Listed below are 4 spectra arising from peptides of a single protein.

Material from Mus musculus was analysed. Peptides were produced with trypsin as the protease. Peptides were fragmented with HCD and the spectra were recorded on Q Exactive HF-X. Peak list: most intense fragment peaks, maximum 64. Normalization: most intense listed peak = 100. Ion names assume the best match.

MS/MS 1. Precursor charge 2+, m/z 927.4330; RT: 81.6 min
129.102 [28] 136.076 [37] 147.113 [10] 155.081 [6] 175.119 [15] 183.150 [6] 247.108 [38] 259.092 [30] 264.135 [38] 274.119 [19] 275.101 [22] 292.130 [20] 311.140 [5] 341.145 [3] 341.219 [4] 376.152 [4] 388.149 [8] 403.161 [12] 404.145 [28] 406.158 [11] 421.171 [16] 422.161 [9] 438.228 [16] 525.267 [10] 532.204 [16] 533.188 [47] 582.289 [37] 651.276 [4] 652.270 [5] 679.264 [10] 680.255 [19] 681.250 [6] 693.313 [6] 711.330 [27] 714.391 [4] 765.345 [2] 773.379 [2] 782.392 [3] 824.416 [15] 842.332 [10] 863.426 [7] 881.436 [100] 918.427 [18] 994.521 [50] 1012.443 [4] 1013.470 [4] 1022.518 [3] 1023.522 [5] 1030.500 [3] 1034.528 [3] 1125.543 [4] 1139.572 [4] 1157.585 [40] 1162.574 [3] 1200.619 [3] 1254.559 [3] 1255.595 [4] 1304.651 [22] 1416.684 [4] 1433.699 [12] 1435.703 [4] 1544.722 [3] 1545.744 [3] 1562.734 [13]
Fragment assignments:
mz,ion
147.113,y(1)
525.267,y(5)
582.289,y(6)
711.330,y(7)
824.416,y(8)
881.436,y(9)
994.521,y(10)
1157.585,y(11)
1304.651,y(12)
1433.699,y(13)
1562.734,y(14)
292.130,b(2)
421.171,b(3)
129.102,y(1)-H2O
863.426,y(9)-H2O
1139.572,y(11)-H2O
1544.722,y(14)-H2O
274.119,b(2)-H2O
275.101,b(2)-NH3
403.161,b(3)-H2O
404.145,b(3)-NH3
532.204,b(4)-H2O
533.188,b(4)-NH3
680.255,b(5)-NH3
842.332,b(6)-H2O
1012.443,b(8)-H2O
1254.559,b(10)-H2O
264.135,a(2)
918.427,precursor-H2O²⁺
259.092,internal EE
311.140,internal FY
388.149,internal EEF-H2O
406.158,internal EEF
136.076,immonium Y
Peptide candidates: {"QYEEFYIGLEGSFGSK": 0.99}

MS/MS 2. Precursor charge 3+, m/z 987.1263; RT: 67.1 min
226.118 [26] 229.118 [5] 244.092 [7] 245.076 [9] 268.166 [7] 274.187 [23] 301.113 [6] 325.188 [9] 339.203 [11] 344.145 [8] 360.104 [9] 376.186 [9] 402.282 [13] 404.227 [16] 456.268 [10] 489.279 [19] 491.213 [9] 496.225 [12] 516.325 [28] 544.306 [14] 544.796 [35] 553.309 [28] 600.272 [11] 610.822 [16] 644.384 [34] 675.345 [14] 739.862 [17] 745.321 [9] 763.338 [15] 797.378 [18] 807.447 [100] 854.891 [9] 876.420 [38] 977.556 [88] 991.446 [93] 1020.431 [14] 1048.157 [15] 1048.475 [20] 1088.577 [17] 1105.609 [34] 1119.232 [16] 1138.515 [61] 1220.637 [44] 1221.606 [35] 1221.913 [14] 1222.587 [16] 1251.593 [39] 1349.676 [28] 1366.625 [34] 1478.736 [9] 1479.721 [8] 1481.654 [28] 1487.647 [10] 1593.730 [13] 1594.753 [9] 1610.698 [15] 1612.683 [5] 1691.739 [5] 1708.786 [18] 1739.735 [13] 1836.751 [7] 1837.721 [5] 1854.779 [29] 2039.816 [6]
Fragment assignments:
mz,ion
274.187,y(2)
402.282,y(3)
516.325,y(4)
644.384,y(5)
807.447,y(6)
404.227,y(6)²⁺
977.556,y(8)
489.279,y(8)²⁺
1105.609,y(9)
553.309,y(9)²⁺
1220.637,y(10)
610.822,y(10)²⁺
1349.676,y(11)
675.345,y(11)²⁺
739.862,y(12)²⁺
797.378,y(13)²⁺
1708.786,y(14)
854.891,y(14)²⁺
600.272,b(5)
763.338,b(6)
876.420,b(7)
991.446,b(8)
496.225,b(8)²⁺
1138.515,b(9)
1251.593,b(10)
1366.625,b(11)
1481.654,b(12)
1610.698,b(13)
1739.735,b(14)
1854.779,b(15)
1020.431,b(17)²⁺
1088.577,y(9)-NH3
544.796,y(9)-NH3²⁺
1691.739,y(14)-NH3
745.321,b(6)-H2O
1836.751,b(15)-H2O
229.118,internal LD
244.092,internal DQ
245.076,internal DE
301.113,internal DQG
344.145,internal LDD
360.104,internal DDE
376.186,internal LDF
491.213,internal DFLD
Peptide candidates: {"EAQRDYLDFLDDEEDQGIYQNKVR": 0.99}

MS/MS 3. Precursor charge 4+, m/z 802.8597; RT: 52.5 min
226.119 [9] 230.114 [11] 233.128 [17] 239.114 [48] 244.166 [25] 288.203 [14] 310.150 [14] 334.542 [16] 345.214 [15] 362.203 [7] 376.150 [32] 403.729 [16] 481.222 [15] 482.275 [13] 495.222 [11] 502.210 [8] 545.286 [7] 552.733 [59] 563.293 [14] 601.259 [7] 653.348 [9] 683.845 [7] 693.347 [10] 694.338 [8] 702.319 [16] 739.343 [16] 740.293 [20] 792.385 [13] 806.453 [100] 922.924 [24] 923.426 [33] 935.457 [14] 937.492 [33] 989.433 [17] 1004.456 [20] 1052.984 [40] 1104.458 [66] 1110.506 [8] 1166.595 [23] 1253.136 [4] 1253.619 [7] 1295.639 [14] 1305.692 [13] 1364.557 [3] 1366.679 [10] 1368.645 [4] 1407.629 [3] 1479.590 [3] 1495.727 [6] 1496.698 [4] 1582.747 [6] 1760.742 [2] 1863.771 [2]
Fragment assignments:
mz,ion
244.166,y(2)
345.214,y(3)
482.275,y(4)
806.453,y(7)
403.729,y(7)²⁺
937.492,y(8)
1166.595,y(10)
1295.639,y(11)
1366.679,y(12)
683.845,y(12)²⁺
1495.727,y(13)
1582.747,y(14)
922.924,y(16)²⁺
1004.456,y(17)²⁺
1052.984,y(18)²⁺
702.319,y(18)³⁺
1110.506,y(19)²⁺
239.114,b(2)
310.150,b(3)
739.343,b(7)
989.433,b(9)
495.222,b(9)²⁺
1104.458,b(10)
552.733,b(10)²⁺
601.259,b(11)²⁺
1364.557,b(12)
1479.590,b(13)
740.293,b(13)²⁺
233.128,y(4)-NH3²⁺
226.119,internal PQ
230.114,internal TQ
376.150,internal YDP
563.293,internal PQVHT
923.426,y(16)²⁺ isotope
Peptide candidates: {"THAKDGESYDPYDFSEAETQMPQVHTPK": 0.99}

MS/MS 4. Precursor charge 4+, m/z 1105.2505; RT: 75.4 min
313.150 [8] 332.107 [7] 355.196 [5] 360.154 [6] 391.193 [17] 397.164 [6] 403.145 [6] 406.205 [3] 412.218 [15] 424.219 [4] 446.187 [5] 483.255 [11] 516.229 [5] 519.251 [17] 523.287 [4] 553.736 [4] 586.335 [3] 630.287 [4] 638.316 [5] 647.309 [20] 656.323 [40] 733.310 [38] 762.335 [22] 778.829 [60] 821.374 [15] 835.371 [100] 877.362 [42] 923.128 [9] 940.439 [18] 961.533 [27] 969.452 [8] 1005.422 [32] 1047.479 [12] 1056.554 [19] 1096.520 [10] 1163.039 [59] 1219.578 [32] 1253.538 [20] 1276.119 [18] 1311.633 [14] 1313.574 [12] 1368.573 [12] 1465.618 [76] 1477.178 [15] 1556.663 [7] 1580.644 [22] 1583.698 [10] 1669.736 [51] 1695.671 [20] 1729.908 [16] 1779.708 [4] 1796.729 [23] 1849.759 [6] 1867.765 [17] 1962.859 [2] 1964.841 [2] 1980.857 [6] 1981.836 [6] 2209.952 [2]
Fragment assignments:
mz,ion
391.193,y(3)
519.251,y(4)
647.309,y(5)
762.335,y(6)
877.362,y(7)
1005.422,y(8)
553.736,y(9)²⁺
1253.538,y(10)
1368.573,y(11)
1465.618,y(12)
733.310,y(12)²⁺
1580.644,y(13)
1695.671,y(14)
1796.729,y(15)
1867.765,y(16)
1980.857,y(17)
1047.479,y(18)²⁺
397.164,b(3)
1313.574,b(11)
1556.663,b(14)
778.829,b(14)²⁺
1669.736,b(15)
835.371,b(15)²⁺
940.439,b(17)²⁺
1163.039,b(22)²⁺
1219.578,b(23)²⁺
1276.119,b(24)²⁺
1311.633,b(25)²⁺
1477.178,b(28)²⁺
630.287,y(5)-NH3
1779.708,y(15)-NH3
1849.759,y(16)-H2O
1096.520,b(21)-H2O²⁺
332.107,internal TDD
355.196,internal PLGS
360.154,internal PDF
403.145,internal ATDD
Peptide candidates: {"MHQYRAPGEQDGDALPLGSSVDILATDDPDFTQDDQQDTR": 0.99}

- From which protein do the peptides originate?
  DNA replication licensing factor MCM3 (Mcm3, P25206).

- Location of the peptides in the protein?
  EAQRDYLDFLDDEEDQGIYQNKVR (14-37), QYEEFYIGLEGSFGSK (94-109), MHQYRAPGEQDGDALPLGSSVDILATDDPDFTQDDQQDTR (504-543), THAKDGESYDPYDFSEAETQMPQVHTPK (694-721).

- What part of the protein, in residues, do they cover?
  A total of 108 of 812 residues (13%).